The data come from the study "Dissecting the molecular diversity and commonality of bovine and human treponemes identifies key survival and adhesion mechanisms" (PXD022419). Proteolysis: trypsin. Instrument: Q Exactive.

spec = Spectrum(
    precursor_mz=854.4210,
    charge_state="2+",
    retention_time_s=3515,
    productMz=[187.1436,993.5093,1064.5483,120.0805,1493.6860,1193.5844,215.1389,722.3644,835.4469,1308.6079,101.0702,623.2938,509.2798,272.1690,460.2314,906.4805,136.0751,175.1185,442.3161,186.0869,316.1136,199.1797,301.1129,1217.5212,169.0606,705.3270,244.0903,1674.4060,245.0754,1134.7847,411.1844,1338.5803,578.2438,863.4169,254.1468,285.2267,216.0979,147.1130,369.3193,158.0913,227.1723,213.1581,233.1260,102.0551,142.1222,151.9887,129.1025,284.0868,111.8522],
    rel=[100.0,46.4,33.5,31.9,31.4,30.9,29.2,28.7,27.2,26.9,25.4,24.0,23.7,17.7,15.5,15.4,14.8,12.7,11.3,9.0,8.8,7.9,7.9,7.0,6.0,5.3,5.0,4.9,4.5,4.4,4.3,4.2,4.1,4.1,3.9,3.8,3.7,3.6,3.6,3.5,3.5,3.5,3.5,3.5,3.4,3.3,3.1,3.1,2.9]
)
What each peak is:
a2: 187.1436
y9: 993.5093
y10: 1064.5483
y14: 1493.6860
y11: 1193.5844
b2: 215.1389
y6: 722.3644
y7: 835.4469
y12: 1308.6079
Q immonium: 101.0702
y5: 623.2938
y2: 272.1690
y4: 460.2314
y8: 906.4805
Y immonium: 136.0751
y1: 175.1185
internal GQ: 186.0869
internal DEA: 316.1136
internal GQD: 301.1129
y6-NH3: 705.3270
internal QD: 244.0903
internal DE: 245.0754
b3-H2O: 254.1468
internal QD-CO: 216.0979
y1-NH3: 158.0913
internal IV: 213.1581
E immonium: 102.0551
Assignment: TIGQDEASAIVYGMPR (0.99)
Elemental formula: C73H118N20O25S; Precursor error: -1.4 ppm; Explained intensity: 78%; Protein: Protein-glutamate methylesterase/protein-glutamine glutaminase (cheB, A0AA87NU91); Position in protein: 343-358